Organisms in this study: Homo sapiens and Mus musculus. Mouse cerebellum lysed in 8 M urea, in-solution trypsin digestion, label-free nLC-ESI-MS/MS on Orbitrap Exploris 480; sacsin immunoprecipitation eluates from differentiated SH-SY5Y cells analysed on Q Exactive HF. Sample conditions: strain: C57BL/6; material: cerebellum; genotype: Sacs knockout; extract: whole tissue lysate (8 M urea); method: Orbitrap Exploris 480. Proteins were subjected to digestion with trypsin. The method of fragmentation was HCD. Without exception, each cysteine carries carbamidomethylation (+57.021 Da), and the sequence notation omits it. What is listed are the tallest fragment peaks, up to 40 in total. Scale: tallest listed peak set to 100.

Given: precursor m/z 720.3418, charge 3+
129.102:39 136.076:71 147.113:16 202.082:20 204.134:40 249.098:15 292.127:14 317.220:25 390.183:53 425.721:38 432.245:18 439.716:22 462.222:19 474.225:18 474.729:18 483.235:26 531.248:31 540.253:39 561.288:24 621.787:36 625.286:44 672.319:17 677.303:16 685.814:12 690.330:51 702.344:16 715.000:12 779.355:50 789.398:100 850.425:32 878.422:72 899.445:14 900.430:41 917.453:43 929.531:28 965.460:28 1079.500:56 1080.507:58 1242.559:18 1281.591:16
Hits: {"(pyro)-QHGRYPGVSNYQVEEDIGK": "very strong"}
Modified residues: cyclisation to pyroglutamate on the N-terminus
Elemental formula: C94H139N27O32
Monoisotopic mass: 2158.0079 Da
Intensity explained: 93%
Bonds covered: 15 of 18
From protein: NEDD8-activating enzyme E1 regulatory subunit (Nae1, Q8VBW6)
Residues: 438-456
Neutral mass: 2158.004 Da
Peak annotations:
129.102 39 y1-18
136.076 71 imm. Y
147.113 16 y1
202.082 20 internal SN
204.134 40 y2
249.098 15 b2
292.127 14 internal YQ
317.220 25 y3
390.183 53 b7^2
425.721 38 unknown
432.245 18 y4
439.716 22 b8^2
462.222 19 b4
474.225 18 b9-18^2
474.729 18 b9-18^2+i
483.235 26 b9^2
531.248 31 b10-18^2
540.253 39 b10^2
561.288 24 y5
621.787 36 b11^2
625.286 44 b5
672.319 17 y6-18
677.303 16 b12-17^2
685.814 12 b12^2
690.330 51 y6
702.344 16 unknown
715.000 12 unknown
779.355 50 b7
789.398 100 y7
850.425 32 a8
878.422 72 b8
899.445 14 y8-18
900.430 41 y8-17
917.453 43 y8
929.531 28 unknown
965.460 28 b9
1079.500 56 b10
1080.507 58 y9
1242.559 18 b11
1281.591 16 y11